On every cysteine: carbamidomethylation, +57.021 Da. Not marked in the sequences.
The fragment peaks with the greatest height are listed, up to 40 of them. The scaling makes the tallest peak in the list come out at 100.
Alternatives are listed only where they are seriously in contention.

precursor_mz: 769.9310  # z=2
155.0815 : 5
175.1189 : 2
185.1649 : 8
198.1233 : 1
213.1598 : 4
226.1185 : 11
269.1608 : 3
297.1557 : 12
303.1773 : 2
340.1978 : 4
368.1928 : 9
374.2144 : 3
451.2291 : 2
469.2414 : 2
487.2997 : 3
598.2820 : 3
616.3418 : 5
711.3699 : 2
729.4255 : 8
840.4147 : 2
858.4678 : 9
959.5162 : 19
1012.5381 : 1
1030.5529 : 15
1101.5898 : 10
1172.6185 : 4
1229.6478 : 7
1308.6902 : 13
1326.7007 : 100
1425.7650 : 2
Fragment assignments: {"175.1189": "y1 +R", "303.1773": "y2 +Q", "374.2144": "y3 +A", "487.2997": "y4 +L", "616.3418": "y5 +E", "729.4255": "y6 +I", "858.4678": "y7 +E", "959.5162": "y8 +T", "1030.5529": "y9 +A", "1101.5898": "y10 +A", "1172.6185": "y11 +A", "1229.6478": "y12 +G", "1326.7007": "y13 +P", "1425.7650": "y14 +V", "213.1598": "b2 +IV", "1012.5381": "y9-H2O", "1308.6902": "y13-H2O", "185.1649": "a2", "155.0815": "int. PG", "226.1185": "int. PGA", "297.1557": "int. PGAA", "368.1928": "int. PGAAA", "469.2414": "int. PGAAAT"}
Best match: IVPGAAATEIELAQR - 0.99
Modified residues: none; Formula: C67H115N19O22; Precursor mass error: +0.7 ppm; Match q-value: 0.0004; Source protein: T-complex protein 1 subunit theta (CCT8, Q94K05); Taxon: Arabidopsis thaliana; Neutral mass: 1537.847 Da; Order not fixed by the main ion series: none

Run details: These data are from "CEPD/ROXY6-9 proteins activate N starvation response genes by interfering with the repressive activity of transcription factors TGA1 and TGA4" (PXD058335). The analysed material came from Arabidopsis thaliana. Sample details: strain: Col-0; material: root; treatment: biotin 150 µM, 1 h; extract: streptavidin pull-down of biotinylated proteins. Digestion was done with trypsin. Measurements were performed with Q Exactive HF as the instrument. The peak lists were processed by MaxQuant, which moves fragments of known charge to their 1+ m/z.